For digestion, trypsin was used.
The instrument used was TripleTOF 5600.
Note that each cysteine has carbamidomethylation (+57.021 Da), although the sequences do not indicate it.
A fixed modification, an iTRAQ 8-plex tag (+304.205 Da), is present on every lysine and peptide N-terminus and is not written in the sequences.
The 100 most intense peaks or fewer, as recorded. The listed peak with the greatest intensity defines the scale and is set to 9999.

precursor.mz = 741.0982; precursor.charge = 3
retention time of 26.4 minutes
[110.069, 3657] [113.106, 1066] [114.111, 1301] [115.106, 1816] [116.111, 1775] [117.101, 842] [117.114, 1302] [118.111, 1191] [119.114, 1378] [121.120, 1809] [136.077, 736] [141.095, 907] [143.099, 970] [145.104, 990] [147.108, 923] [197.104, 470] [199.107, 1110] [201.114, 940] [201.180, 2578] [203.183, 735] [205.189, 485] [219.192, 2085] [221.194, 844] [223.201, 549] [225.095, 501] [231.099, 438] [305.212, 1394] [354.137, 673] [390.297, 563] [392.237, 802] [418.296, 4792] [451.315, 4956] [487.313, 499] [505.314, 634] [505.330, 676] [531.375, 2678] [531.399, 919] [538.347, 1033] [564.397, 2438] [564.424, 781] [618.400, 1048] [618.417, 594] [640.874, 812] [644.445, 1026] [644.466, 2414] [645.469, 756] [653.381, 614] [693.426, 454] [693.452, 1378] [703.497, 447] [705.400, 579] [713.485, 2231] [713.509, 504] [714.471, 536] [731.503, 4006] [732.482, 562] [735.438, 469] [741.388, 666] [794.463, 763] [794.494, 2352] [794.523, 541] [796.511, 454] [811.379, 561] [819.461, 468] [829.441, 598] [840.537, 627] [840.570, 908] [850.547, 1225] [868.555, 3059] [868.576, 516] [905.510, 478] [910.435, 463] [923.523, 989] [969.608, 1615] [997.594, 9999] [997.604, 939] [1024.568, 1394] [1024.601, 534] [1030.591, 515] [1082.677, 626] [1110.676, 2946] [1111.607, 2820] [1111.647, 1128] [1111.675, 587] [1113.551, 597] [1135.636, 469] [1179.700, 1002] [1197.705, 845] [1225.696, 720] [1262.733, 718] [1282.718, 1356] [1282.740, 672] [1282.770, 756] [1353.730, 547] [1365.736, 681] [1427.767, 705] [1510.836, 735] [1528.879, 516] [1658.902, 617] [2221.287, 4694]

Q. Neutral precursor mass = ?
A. The value is 2220.273 Da, the product of (m/z − 1.00728) and 3.

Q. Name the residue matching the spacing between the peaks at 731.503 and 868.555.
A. Difference 137.052, in line with histidine (H) (residue mass 137.059).

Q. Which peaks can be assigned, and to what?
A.
ion	m/z
y1	451.315
y2	564.397
y3	693.452
y4	794.494
y5	923.523
y6	1024.568
y7	1111.607
y9	1353.730
b1	418.296
b2	531.375
b3	644.466
b4	731.503
b5	868.555
b6	997.594
b7	1110.676
b8	1197.705
b11	1528.879
b12^2	829.441
y5-H2O	905.510
b4-H2O	713.485
b5-H2O	850.547
b8-H2O	1179.700
b9-H2O^2	640.874
b10-H2O^2	705.400
b11-H2O	1510.836
a1	390.297
a4	703.497
a7	1082.677
prec-NH3^3	735.438
prec	2221.287
internal-SH-CO	197.104
internal-SH	225.095
internal-SHE	354.137
immonium H	110.069
cleaved tag	305.212
tag reporter	113.106
tag reporter	114.111
tag reporter	115.106
tag reporter	116.111
tag reporter	117.114
tag reporter	118.111
tag reporter	119.114
tag reporter	121.120
b3 M+1	645.469
b7 M+1	1111.675

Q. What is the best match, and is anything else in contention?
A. LLLSHEISTETELK
Confidence: secure

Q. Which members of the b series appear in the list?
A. b1, b2, b3, b4, b5, b6, b7, b8, b11 and b12.

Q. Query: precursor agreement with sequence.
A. Referenced to the computed m/z of 741.1015, the error is -4.5 ppm.